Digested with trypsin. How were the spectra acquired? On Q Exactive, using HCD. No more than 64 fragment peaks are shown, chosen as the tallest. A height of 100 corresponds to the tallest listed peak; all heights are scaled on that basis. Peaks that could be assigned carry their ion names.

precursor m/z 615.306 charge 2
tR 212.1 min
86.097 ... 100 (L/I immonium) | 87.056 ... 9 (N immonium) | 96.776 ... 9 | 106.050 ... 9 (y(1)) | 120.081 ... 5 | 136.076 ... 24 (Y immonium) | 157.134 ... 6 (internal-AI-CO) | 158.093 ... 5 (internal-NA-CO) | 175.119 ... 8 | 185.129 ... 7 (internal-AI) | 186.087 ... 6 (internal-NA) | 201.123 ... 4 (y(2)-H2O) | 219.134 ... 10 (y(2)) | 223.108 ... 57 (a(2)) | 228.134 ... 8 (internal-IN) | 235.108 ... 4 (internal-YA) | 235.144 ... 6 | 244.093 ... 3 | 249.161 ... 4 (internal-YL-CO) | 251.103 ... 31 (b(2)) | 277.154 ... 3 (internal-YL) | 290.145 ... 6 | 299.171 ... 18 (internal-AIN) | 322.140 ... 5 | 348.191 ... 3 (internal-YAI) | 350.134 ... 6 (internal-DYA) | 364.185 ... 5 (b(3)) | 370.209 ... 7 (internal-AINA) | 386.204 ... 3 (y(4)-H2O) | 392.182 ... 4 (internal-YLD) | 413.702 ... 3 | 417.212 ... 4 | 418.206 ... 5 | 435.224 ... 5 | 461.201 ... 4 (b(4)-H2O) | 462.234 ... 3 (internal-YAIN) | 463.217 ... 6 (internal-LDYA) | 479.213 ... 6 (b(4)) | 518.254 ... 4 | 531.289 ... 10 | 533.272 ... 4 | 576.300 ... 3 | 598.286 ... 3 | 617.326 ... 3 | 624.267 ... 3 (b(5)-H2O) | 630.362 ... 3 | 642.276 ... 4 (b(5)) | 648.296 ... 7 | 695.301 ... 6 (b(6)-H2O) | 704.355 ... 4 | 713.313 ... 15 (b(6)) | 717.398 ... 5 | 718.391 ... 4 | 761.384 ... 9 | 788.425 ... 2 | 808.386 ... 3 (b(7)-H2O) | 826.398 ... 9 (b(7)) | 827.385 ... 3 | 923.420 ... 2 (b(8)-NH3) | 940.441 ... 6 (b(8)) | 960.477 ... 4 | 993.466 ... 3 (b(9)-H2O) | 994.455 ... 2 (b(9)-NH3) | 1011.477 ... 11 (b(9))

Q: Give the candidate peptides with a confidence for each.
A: SYLDYAINALS (high, 99%)

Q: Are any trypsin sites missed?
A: Zero.

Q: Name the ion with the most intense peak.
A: At m/z 86.097 the ion is L/I immonium, which denotes the immonium ion of leucine or isoleucine.

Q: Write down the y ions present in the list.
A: y1 and y2.